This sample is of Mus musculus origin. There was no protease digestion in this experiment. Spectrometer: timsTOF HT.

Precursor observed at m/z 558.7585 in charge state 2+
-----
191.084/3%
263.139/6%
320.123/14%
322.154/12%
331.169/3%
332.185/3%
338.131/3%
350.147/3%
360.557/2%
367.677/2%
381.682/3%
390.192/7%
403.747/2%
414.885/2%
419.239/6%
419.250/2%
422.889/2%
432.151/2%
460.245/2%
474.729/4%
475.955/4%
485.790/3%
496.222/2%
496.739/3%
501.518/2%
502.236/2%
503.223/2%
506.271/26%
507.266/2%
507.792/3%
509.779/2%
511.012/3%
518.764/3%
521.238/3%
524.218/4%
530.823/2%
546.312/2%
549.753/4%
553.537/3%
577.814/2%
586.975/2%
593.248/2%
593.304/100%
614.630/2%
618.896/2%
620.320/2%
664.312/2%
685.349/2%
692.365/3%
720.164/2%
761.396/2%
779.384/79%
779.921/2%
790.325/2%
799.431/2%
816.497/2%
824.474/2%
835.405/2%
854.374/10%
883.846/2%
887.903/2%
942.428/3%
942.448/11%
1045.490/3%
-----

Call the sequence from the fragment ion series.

The neutral mass of the precursor (m/z 558.7585, 2+) is 1115.502 Da.

Take water plus a proton (19.018) as the start and read the y series from the C-terminus:
y2 263.139: +244.121 = a gap that fits F + P, or L/I + M (order open)
y3 419.239: +156.100 = R
y4 506.271: +87.032 = S
y5 593.304: +87.033 = S
y6 779.384: +186.080 = W
y7 942.448: +163.064 = Y
From the last y ion to the intact peptide (MH+): 174.06 = a gap that fits A + C, or S + S (order open)

The b-ion series, read from the N-terminus, with a start of 1.007 (one proton):
b? 338.131: +337.124 = an unresolved gap
b? 524.218: +186.087 = W
b? 854.374: +330.156 = an unresolved gap
Gap from the last b ion to MH+ - H2O: 244.13 = a gap that fits F + P, or L/I + M (order open)

Putting the steps together: <174.06>YWSSR<244.121>. This is not a full sequence.

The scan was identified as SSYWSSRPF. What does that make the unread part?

SS weighs 174.064, for the gap of 174.06.
PF weighs 244.121, for the gap of 244.121.
Peptide mass: 1115.504 Da (calculated).

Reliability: almost certain
Identified fragments:
ion	m/z
y2 +PF	263.139
y3 +R	419.239
y4 +S	506.271
y5 +S	593.304
y6 +W	779.384
y6^2	390.192
y7 +Y	942.448
b3 +SSY	338.131
b4 +W	524.218
b7 +SSR	854.374
y6-17^2	381.682
b3-18	320.123
a4	496.222
prec-18^2	549.753
int. YW-28	322.154
int. SSR	331.169
int. YW	350.147